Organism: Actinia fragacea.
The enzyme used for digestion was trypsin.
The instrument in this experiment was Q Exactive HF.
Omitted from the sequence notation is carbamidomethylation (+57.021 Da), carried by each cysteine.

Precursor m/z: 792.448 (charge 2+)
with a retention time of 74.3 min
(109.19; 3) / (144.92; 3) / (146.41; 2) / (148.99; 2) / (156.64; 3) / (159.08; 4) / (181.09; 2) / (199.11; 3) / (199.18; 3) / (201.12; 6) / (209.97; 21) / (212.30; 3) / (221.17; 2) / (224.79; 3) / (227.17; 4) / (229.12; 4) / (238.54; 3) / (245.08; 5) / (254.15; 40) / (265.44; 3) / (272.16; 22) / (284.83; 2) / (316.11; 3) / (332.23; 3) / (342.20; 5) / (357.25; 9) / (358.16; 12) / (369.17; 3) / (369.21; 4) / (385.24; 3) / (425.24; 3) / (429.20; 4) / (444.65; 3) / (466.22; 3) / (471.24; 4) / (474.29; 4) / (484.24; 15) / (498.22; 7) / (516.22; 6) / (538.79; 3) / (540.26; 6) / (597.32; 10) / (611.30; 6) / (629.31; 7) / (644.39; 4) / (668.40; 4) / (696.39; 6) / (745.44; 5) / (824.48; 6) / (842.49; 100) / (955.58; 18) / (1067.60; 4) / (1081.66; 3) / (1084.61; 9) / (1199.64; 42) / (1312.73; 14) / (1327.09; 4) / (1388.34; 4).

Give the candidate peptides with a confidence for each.
ASLIDEIPTGLDLVK [99%]

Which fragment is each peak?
{"b2": 159.08, "internal PT-H2O": 181.09, "internal PT": 199.11, "internal LI-CO": 199.18, "internal SL": 201.12, "internal LI": 227.17, "internal ID": 229.12, "internal DE": 245.08, "b3-H2O": 254.15, "b3": 272.16, "internal LID": 342.20, "a4": 357.25, "internal IDE": 358.16, "internal IPTG": 369.21, "b4": 385.24, "internal LIDE": 471.24, "y4": 474.29, "internal PTGLD": 484.24, "internal PTGLDL": 597.32, "b6-H2O": 611.30, "b6": 629.31, "y6": 644.39, "y7": 745.44, "y8-H2O": 824.48, "y8": 842.49, "y9": 955.58, "y10-NH3": 1067.60, "y10": 1084.61, "y11": 1199.64, "y12": 1312.73}

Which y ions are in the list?
y4, y6, y7, y8, y9, y10, y11 and y12.

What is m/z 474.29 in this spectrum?
You are looking at y4 at m/z 474.29, which corresponds to the last 4 residues (DLVK), charge 1+.

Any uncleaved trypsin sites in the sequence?
No, none.